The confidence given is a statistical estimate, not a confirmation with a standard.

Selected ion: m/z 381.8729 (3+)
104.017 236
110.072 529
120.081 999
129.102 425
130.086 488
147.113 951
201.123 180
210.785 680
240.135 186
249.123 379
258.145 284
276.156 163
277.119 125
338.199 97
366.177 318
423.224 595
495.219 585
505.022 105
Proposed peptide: DLHELIFEK
How sure: very strong, 99%
Modifications: none
Chemical formula: C53H82N12O16
Mass error: -0.3 ppm
Bond coverage: 5 of 8
Protein: Nicotinate phosphoribosyltransferase (pncB, O32090)
Location: 415-423
Species: Bacillus subtilis
Precursor neutral mass: 1142.597 Da
Stretches of unproven order: D1-H3
Identified fragments: 147.113 is y1+; 276.156 is y2+; 423.224 is y3+; 366.177 is b3+; 495.219 is b4+; 129.102 is y1-H2O+; 130.086 is y1-NH3+; 258.145 is y2-H2O+; 201.123 is a2+; 249.123 is FE-CO internal; 277.119 is FE internal; 110.072 is H immonium; 120.081 is F immonium

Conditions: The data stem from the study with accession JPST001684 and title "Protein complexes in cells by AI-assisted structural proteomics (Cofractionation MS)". The sample was prepared from Bacillus subtilis subsp. subtilis str. 168. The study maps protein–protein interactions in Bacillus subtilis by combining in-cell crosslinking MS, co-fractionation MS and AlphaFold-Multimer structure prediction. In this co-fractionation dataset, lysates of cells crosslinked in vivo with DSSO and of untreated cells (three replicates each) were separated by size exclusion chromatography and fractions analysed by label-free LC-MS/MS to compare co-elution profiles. Sample conditions: strain: 168. Digestion protease: trypsin. MS/MS acquired on Q Exactive.